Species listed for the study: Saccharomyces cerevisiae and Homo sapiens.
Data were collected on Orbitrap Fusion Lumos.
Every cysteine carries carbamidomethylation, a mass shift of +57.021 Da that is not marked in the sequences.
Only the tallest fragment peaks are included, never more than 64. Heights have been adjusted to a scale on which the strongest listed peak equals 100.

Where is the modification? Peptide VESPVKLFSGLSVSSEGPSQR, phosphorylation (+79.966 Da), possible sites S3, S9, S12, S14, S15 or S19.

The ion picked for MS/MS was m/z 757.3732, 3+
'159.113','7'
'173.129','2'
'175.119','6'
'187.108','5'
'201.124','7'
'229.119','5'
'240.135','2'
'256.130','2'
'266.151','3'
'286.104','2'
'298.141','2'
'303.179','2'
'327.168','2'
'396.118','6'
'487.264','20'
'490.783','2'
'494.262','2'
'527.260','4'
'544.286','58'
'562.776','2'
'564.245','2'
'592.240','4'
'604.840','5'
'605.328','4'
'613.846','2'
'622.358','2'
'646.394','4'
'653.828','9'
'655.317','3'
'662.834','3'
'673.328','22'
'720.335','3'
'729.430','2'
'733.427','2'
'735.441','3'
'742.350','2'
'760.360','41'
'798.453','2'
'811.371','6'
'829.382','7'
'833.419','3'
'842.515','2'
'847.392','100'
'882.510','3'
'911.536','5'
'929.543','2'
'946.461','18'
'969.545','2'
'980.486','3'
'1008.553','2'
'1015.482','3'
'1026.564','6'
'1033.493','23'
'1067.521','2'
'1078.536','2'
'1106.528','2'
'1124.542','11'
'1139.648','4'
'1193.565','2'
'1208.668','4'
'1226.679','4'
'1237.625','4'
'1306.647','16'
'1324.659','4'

Modification site S3, peptide VES(+79.97)PVKLFSGLSVSSEGPSQR. b3 at 396.118, b5 at 592.240 and b6 at 720.335 can be matched with the modification on S3, but not with it on S9. Judged by b3 at 396.118, y10 at 1033.493 and b10 at 1124.542, the fit is to S3 and not to S12. What is seen for y8 at 847.392, y9 at 946.461 and y10 at 1033.493 fits S3 and does not fit S14.

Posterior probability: 0.99
Fragment matches:
* 847.392 = y8
* 544.286 = y5
* 760.360 = y7
* 1033.493 = y10
* 673.328 = y6
* 487.264 = y4
* 946.461 = y9
* 1306.647 = b12-H2O
* 1124.542 = b10
* 653.828 = b12-H2O++
* 159.113 = int SV-CO
* 829.382 = y8-H2O
* 201.124 = a2
* 175.119 = y1
* 396.118 = b3
* 1026.564 = b10-H3PO4
* 187.108 = int SV
* 229.119 = b2
* 1237.625 = b11
* 527.260 = y5-NH3
* 1139.648 = b11-H3PO4
* 592.240 = b5
* 1226.679 = b12-H3PO4
* 1324.659 = b12
* 735.441 = b7-H3PO4
* 720.335 = b6
* 833.419 = b7
* 882.510 = b8-H3PO4
* 980.486 = b8
* 662.834 = b12++
* 655.317 = y6-H2O
* 1015.482 = y10-H2O
* 494.262 = b5-H3PO4
* 1106.528 = b10-H2O
* 298.141 = b3-H3PO4
* 613.846 = b12-H3PO4++
* 969.545 = b9-H3PO4
* 303.179 = y2
* 564.245 = a5
* 742.350 = y7-H2O
* 622.358 = b6-H3PO4
* 1067.521 = b9
* 562.776 = b10++